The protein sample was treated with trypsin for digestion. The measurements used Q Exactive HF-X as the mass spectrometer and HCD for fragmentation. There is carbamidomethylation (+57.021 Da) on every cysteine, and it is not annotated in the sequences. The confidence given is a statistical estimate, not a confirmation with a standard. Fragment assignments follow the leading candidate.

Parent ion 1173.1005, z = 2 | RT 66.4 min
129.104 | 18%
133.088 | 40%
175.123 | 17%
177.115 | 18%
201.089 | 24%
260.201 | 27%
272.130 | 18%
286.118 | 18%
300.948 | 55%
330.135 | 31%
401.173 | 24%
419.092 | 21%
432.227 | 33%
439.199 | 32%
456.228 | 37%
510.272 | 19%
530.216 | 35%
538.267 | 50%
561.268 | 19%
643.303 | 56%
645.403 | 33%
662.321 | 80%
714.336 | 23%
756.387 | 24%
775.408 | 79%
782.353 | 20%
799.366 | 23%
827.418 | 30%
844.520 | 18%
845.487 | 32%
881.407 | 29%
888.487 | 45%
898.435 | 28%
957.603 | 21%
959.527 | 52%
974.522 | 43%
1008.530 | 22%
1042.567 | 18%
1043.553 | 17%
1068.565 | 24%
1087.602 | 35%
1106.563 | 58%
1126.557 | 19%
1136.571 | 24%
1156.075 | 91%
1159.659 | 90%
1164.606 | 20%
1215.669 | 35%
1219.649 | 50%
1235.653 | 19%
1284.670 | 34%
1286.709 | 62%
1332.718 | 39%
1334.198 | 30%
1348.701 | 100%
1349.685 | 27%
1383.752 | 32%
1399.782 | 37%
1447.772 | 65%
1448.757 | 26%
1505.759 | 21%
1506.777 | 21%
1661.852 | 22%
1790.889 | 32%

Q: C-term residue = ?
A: The residue is arginine (R).

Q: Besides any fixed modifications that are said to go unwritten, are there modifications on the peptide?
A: Yes: oxidation on M13.

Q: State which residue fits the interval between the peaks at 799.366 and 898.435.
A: The spacing comes out at 99.069. That corresponds to valine (V), residue mass 99.068.

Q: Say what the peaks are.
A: y1 (175.123), NNG internal (286.118), GVED internal (401.173), y4 (432.227), b5-NH3 (439.199), b5 (456.228), b6-NH3 (538.267), y5 (561.268), y6 (662.321), y7 (775.408), b8-NH3 (782.353), b8 (799.366), b9-NH3 (881.407), y8 (888.487), b9 (898.435), y9 (959.527), y10-CH4SO (1042.567), y10 (1106.563), b11 (1126.557), precursor-NH3++ (1164.606), y11 (1219.649), y12 (1348.701), y13 (1447.772), y15 (1661.852), y16 (1790.889)

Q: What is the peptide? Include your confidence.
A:
1. AVNNGVEDVVELM(ox)AIITEAGER | 0.99

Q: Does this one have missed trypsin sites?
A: Missed sites: 0.

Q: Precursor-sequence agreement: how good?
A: Compared with the calculated m/z (1173.0863), the error amounts to +12.1 ppm.

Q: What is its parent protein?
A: Putative enzyme structurally related to dihydroxyacetone/glyceraldehyde kinase (yloV, A0A2X0SGJ7, Brochothrix thermosphacta), residues 147 to 168 (shared; other genes: 1).